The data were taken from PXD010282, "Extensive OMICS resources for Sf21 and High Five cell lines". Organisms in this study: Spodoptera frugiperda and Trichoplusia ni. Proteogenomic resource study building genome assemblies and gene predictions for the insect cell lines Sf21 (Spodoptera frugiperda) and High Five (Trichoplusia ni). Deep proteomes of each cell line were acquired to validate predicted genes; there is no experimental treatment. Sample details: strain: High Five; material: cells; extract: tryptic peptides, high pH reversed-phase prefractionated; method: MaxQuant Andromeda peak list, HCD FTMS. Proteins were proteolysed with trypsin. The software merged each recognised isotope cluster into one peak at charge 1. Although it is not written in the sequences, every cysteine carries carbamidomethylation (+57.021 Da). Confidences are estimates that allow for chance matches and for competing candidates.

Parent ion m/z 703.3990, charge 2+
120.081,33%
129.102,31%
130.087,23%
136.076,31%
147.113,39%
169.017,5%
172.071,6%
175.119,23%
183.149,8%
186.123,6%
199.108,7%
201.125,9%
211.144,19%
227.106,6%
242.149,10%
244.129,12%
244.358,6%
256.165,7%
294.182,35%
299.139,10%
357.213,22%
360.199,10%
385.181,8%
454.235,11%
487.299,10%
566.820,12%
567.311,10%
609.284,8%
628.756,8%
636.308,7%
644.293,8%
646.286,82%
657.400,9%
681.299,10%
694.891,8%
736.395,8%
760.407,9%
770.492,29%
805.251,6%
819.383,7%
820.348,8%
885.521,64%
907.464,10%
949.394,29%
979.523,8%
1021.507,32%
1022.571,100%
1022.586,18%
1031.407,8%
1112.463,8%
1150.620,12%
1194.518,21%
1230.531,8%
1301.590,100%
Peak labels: 175.119 is y1; 242.149 is internal-AVA; 256.165 is b3; 487.299 is y4; 566.820 is y10-18^2+; 567.311 is y10-17^2+; 636.308 is b6; 657.400 is y6; 694.891 is p-17^2+; 770.492 is y7; 885.521 is y8; 1022.571 is y9; 1150.620 is y10
Rank 1: AALQHDLAVALQR
Posterior probability: 0.99
Elemental formula: C61H104N20O18 | Explained intensity: 29% | Bond coverage: 7 of 12 | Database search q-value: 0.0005 | Protein match: F-actin-capping protein subunit beta (LOC113499105, A0A7E5W3Q6) | Organism: Trichoplusia ni | Precursor neutral mass: 1404.783 Da